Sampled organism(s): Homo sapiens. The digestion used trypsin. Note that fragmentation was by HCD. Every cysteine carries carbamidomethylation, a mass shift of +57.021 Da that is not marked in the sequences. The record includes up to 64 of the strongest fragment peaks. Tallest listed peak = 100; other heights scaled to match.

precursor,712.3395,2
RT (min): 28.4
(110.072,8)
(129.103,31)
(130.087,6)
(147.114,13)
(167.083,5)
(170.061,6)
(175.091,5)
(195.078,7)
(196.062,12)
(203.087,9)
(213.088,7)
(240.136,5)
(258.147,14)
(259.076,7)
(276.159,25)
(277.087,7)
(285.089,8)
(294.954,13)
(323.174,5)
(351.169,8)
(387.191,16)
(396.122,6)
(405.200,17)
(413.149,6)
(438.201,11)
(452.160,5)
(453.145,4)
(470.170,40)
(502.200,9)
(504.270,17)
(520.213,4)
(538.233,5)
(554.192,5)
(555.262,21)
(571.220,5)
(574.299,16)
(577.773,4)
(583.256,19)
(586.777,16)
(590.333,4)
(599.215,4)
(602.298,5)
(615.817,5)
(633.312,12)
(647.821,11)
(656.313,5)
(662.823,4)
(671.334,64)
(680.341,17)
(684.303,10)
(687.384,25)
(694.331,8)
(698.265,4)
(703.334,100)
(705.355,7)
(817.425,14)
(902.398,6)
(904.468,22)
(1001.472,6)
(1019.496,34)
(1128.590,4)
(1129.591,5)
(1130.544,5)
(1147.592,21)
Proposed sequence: EM[+15.9949]KDSLAEVEEK
Certainty: high, 99%
Cleavages seen: 9 of 11; Source protein: Leucine-rich repeat flightless-interacting protein 1 (LRRFIP1, Q32MZ4); Observed mass: 1422.664 Da
Assignments:
(110.072,8) (?)
(129.103,31) (y(1)-18)
(130.087,6) (y(1)-17)
(147.114,13) (y(1))
(167.083,5) (?)
(170.061,6) (?)
(175.091,5) (?)
(195.078,7) (?)
(196.062,12) (?)
(203.087,9) (?)
(213.088,7) (b(2)-64)
(240.136,5) (?)
(258.147,14) (y(2)-18)
(259.076,7) (b(2)-18)
(276.159,25) (y(2))
(277.087,7) (b(2))
(285.089,8) (?)
(294.954,13) (?)
(323.174,5) (?)
(351.169,8) (?)
(387.191,16) (y(3)-18)
(396.122,6) (?)
(405.200,17) (y(3))
(413.149,6) (?)
(438.201,11) (?)
(452.160,5) (?)
(453.145,4) (?)
(470.170,40) (?)
(502.200,9) (b(4)-18)
(504.270,17) (y(4))
(520.213,4) (b(4))
(538.233,5) (?)
(554.192,5) (?)
(555.262,21) (?)
(571.220,5) (?)
(574.299,16) (y(10)(2+))
(577.773,4) (?)
(583.256,19) (?)
(586.777,16) (?)
(590.333,4) (?)
(599.215,4) (?)
(602.298,5) (?)
(615.817,5) (y(11)-64(2+))
(633.312,12) (y(5))
(647.821,11) (y(11)(2+))
(656.313,5) (?)
(662.823,4) (?)
(671.334,64) (?)
(680.341,17) (parent-64(2+))
(684.303,10) (?)
(687.384,25) (?)
(694.331,8) (?)
(698.265,4) (?)
(703.334,100) (parent-18(2+))
(705.355,7) (?)
(817.425,14) (?)
(902.398,6) (b(8)-18)
(904.468,22) (y(8))
(1001.472,6) (b(9)-18)
(1019.496,34) (y(9))
(1128.590,4) (?)
(1129.591,5) (y(10)-18)
(1130.544,5) (?)
(1147.592,21) (y(10))